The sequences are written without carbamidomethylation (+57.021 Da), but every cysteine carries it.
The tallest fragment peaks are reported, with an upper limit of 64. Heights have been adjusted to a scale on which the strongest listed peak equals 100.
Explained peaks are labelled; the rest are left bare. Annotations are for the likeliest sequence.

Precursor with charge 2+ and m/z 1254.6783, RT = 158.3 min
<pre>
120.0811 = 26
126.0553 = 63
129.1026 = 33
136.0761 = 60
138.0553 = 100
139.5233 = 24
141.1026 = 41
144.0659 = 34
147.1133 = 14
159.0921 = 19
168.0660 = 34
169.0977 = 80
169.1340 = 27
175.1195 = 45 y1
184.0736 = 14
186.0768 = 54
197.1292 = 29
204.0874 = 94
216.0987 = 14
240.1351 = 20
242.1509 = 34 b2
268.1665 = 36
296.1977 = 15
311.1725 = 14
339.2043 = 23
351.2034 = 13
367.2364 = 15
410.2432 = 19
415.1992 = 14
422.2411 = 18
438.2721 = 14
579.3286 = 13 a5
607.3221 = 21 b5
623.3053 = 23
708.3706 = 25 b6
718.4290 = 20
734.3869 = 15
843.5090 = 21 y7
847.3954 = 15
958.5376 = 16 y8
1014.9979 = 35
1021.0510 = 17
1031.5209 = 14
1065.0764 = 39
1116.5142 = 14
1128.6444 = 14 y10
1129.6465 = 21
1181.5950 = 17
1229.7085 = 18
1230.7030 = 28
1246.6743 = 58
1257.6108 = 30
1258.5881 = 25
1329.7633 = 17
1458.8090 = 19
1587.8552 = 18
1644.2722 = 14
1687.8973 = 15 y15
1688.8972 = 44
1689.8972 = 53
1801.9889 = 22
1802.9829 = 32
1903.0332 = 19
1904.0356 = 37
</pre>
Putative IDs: {"LQVEHTITEEVTGIDLVQSQIR": "very likely, 90%"}
Chemical formula: C108H182N30O38; Backbone bonds with an ion: 8 of 21; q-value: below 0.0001; Measured neutral mass: 2507.342 Da; Stretches of unproven order: L1-Q2, V3-H5, T8-T12, G13-I14, L16-I21

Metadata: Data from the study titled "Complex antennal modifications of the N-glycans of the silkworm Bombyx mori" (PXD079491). Biological source: Bombyx mori. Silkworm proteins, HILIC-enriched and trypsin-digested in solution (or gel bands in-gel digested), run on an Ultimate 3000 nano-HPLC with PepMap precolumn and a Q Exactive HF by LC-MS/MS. Sample details: extract: HILIC glycopeptide enrichment, trypsin in-solution digest. Protease used: trypsin. Setup: Q Exactive HF, HCD.